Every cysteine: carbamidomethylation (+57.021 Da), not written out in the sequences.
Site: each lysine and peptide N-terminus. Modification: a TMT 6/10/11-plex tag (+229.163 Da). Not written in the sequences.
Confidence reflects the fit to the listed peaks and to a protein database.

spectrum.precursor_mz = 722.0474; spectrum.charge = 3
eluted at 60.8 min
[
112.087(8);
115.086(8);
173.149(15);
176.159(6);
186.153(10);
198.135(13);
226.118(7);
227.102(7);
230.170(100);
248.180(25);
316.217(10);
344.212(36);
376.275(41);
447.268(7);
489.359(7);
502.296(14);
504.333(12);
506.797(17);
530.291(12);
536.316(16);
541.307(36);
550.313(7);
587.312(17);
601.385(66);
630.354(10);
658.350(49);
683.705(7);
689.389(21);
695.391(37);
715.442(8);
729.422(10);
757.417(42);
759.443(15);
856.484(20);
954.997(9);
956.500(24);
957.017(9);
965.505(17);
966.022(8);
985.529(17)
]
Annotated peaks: y1 +K = 376.275 | y2 +Q = 504.333 | y3 +P = 601.385 | b1 +N = 344.212 | b2 +W = 530.291 | b3 +G = 587.312 | b4 +A = 658.350 | b5 +V = 757.417 | b6 +V = 856.484 | b7++ +R = 506.797 | b8-H3PO4++ = 541.307 | a1 = 316.217 | a2 = 502.296 | a4 = 630.354 | a5 = 729.422 | parent-H3PO4+++ = 689.389 | internal PQ = 226.118 | internal PE = 227.102 | Imm-R-NH3 = 112.087 | whole tag = 230.170
Sequence: NWGAVVRS[Phospho]PEGTPQK (prob. 0.90); NWGAVVRSPEGT[Phospho]PQK (prob. 0.05)
Modified residues: phosphorylation on S8
Formula: C87[13C]8H153N24[15N]2O29P
Monoisotopic mass: 2163.1243 Da
Intensity explained: 67%
Bonds covered: 10 of 14
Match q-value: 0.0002
Species: Homo sapiens
Measured neutral mass: 2163.120 Da
Order not fixed by the main ion series: S8-T12

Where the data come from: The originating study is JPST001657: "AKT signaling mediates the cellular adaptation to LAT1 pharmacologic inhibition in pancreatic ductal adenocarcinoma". Sample source (organism): Homo sapiens. Peptides were produced with trypsin as the protease. Measurements were performed with Q Exactive as the instrument.